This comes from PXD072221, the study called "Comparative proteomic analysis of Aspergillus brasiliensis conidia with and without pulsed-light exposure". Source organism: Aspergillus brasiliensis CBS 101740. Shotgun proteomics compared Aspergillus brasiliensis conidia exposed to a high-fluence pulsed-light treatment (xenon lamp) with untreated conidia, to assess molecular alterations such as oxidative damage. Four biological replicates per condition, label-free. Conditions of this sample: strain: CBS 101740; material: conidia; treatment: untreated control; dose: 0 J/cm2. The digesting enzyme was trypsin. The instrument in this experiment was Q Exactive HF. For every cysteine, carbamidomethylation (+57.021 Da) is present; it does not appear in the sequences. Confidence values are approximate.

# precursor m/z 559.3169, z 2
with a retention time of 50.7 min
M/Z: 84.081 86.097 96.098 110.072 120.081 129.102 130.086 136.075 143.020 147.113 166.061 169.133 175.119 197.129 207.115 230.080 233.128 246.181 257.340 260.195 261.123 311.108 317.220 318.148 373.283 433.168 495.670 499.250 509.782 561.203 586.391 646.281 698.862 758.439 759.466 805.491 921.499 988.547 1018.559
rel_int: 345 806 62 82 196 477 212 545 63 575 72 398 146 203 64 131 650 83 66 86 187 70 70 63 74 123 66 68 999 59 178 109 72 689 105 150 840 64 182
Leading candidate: VPYGDVNLLK [0.99]
Elemental formula: C52H84N12O15
Calculated monoisotopic mass: 1116.6179 Da
Error: +1.2 ppm
Share of listed intensity explained: 81%
Backbone bonds with an ion: 7 of 9
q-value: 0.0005
Precursor neutral mass: 1116.619 Da
Order not fixed by the main ion series: G4-D5, V6-N7
Fragment ions:
- 147.113: y1
- 260.195: y2
- 373.283: y3
- 586.391: y5
- 758.439: y7
- 921.499: y8
- 1018.559: y9
- 509.782: y9^2+
- 197.129: b2
- 129.102: y1-H2O
- 130.086: y1-NH3
- 169.133: a2
- 233.128: internal-PY-CO
- 261.123: internal-PY
- 433.168: internal-PYGD
- 646.281: internal-PYGDVN
- 84.081: K-NH3 immonium
- 86.097: L/I immonium
- 136.075: Y immonium